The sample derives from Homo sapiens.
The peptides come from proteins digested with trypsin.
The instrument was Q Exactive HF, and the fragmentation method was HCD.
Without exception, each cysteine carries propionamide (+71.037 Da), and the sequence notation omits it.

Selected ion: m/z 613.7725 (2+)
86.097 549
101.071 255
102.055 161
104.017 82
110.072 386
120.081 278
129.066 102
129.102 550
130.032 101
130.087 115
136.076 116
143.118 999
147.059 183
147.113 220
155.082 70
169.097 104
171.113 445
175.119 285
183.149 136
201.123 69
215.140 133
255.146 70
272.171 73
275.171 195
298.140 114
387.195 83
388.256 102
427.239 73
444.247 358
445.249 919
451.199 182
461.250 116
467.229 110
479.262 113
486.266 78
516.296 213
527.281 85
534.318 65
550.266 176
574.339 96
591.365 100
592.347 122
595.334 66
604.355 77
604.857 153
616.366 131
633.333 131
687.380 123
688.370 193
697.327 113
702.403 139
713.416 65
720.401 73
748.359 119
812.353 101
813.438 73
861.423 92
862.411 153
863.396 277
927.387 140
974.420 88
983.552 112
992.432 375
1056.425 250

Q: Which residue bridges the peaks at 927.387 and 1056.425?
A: The distance between the peaks is 129.038, which fits the residue mass of glutamate (E), 129.043.

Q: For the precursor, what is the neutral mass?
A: Taking the proton mass 1.00728 off the m/z and then multiplying by 2 gives 1225.530 Da.

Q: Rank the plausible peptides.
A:
  AVEDDFVEM(ox)R (prob. 99%)

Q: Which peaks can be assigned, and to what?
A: 102.055 (immonium E); 120.081 (immonium F); 143.118 (a2); 171.113 (b2); 175.119 (y1); 387.195 (y3-CH4SO); 451.199 (y3); 486.266 (y4-CH4SO); 550.266 (y4); 633.333 (y5-CH4SO); 697.327 (y5); 748.359 (y6-CH4SO); 812.353 (y6); 927.387 (y7); 992.432 (y8-CH4SO); 1056.425 (y8)

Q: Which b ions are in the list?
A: b2.

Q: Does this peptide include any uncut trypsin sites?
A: Missed sites: 0.

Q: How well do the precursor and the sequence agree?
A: The calculated m/z comes out at 613.7715, for an error of +1.6 ppm.

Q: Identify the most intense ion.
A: The peak at m/z 143.118 is assigned to a2, which represents the first 2 residues (AV), charge 1+, minus CO.